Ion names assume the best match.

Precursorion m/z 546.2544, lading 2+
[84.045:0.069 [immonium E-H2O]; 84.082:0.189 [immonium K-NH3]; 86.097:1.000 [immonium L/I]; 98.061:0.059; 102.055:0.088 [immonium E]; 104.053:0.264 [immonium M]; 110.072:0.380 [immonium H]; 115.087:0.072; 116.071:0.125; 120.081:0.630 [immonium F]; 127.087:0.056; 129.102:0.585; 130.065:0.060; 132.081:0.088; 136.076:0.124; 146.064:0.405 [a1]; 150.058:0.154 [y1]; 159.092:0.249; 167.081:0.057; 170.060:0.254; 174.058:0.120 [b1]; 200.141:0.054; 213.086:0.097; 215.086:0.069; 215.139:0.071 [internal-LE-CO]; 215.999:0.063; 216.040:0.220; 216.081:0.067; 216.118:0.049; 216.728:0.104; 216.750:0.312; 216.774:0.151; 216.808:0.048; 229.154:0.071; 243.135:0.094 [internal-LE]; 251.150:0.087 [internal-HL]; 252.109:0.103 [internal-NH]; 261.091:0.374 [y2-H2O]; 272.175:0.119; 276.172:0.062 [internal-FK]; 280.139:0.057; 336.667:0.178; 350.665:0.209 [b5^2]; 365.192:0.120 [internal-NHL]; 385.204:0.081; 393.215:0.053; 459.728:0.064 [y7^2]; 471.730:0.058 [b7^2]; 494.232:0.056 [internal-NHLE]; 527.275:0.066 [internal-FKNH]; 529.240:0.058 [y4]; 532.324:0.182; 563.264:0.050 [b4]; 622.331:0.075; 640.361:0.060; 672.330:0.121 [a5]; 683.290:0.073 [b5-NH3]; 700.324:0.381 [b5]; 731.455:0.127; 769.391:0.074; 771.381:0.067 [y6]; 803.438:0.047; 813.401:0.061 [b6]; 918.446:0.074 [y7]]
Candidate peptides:
  (ac)-MFKNHLEM (prob. 0.99)
PTMs: acetylation on the N-terminus
Chemical formula: C48H74N12O13S2
Bonds covered: 6 of 7
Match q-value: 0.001
Protein: Myofilin (HERILL_LOCUS15006, A0A7R8V4S6)
Protein's organism: Hermetia illucens
Residues the ladder does not order: K3-N4

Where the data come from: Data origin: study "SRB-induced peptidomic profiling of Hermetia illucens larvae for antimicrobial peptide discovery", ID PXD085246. Organism(s): Hermetia illucens. Whole larvae collected 24 h after injection were ground in liquid nitrogen and lysed in 8 M urea with protease inhibitor, sonicated and centrifuged; peptides were collected by ultrafiltration and analysed by EASY-nLC 1200 nanoLC-MS/MS on a Q Exactive HF-X. Conditions of this sample: material: whole larvae; time: fifth-instar larvae, 24 h after challenge; treatment: untreated control; extract: 8 M urea lysate, ultrafiltration filtrate (peptides). No protease was used to prepare these peptides. Spectra were recorded on Q Exactive HF-X using HCD fragmentation.